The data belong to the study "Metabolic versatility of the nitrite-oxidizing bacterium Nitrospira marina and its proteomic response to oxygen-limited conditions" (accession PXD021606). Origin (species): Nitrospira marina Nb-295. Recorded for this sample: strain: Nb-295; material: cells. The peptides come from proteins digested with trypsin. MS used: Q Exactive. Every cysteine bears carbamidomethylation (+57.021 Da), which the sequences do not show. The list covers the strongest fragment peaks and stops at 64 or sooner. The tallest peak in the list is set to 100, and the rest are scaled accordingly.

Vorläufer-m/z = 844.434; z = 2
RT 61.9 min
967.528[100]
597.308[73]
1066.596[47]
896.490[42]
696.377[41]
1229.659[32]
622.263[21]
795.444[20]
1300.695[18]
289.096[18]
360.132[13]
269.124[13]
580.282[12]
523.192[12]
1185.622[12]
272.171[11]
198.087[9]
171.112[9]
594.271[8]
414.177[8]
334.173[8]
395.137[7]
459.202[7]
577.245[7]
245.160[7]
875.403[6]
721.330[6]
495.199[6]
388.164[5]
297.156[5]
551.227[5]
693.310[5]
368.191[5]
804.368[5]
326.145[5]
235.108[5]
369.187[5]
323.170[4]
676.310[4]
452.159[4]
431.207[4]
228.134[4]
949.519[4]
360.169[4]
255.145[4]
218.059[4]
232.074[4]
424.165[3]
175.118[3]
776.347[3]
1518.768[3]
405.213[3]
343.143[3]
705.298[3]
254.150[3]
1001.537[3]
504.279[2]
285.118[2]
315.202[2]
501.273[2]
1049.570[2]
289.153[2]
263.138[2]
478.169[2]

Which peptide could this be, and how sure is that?
VAGCAYVATVVPNNPR (confidence 99%)

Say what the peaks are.
ion	m/z
y9	967.528
y5	597.308
y10	1066.596
y8	896.490
y6	696.377
y11	1229.659
b6	622.263
y7	795.444
y12	1300.695
int. AGC	289.096
int. AGCA	360.132
y5-NH3	580.282
y2	272.171
b2	171.112
a6	594.271
int. AYV	334.173
int. CAY	395.137
b5	459.202
b9-H2O	875.403
b7	721.330
b4	388.164
int. PNN	326.145
int. AY	235.108
y3-NH3	369.187
int. GCAY	452.159
a5	431.207
b3	228.134
y9-H2O	949.519
a4	360.169
y2-NH3	255.145
int. GC	218.059
int. CA	232.074
y1	175.118
int. AYVA	405.213
y10-NH3	1049.570
int. YV	263.138

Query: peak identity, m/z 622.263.
Ion: b6. m/z: 622.263. Corresponds to the first 6 residues (VAGCAY), charge 1+.